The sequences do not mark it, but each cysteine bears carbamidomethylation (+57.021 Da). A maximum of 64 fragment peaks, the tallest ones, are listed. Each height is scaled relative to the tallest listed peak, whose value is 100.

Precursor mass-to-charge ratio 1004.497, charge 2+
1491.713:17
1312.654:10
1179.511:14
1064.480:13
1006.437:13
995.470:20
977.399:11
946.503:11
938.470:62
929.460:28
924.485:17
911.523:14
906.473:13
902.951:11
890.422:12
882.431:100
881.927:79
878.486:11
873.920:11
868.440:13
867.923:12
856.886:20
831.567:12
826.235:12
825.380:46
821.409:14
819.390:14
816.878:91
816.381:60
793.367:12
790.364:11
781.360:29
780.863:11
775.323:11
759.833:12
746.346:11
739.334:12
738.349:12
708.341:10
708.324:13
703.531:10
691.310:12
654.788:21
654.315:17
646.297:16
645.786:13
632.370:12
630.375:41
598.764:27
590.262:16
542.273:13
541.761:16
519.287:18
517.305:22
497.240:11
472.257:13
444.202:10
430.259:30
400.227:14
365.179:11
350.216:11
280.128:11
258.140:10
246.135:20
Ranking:
#1 DENLHVLNEDQALSALIN [99%]
Cleavages seen: 10 of 17; Peptide ends: one end was not made by the enzyme
Explained peaks:
350.216 → int. LHV
430.259 → y4+
517.305 → y5+
590.262 → b10++
630.375 → y6+
645.786 → b11-NH3++
691.310 → b6-NH3+
708.324 → b6+
746.346 → b13++
780.863 → b14-H2O++
781.360 → b14-NH3++
816.381 → b15-H2O++
816.878 → b15-NH3++
821.409 → b7+
825.380 → b15++
881.927 → b16++
882.431 → b16++ isotope
929.460 → b17-H2O++
938.470 → b17++
995.470 → parent-H2O++
1064.480 → b9+
1179.511 → b10+
1491.713 → b13+

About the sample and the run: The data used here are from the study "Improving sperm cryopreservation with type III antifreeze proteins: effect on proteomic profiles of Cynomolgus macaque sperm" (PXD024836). Sample details: organism: Macaca fascicularis; material: sperm. The digestion used trypsin. Acquisition instrument: timsTOF Pro.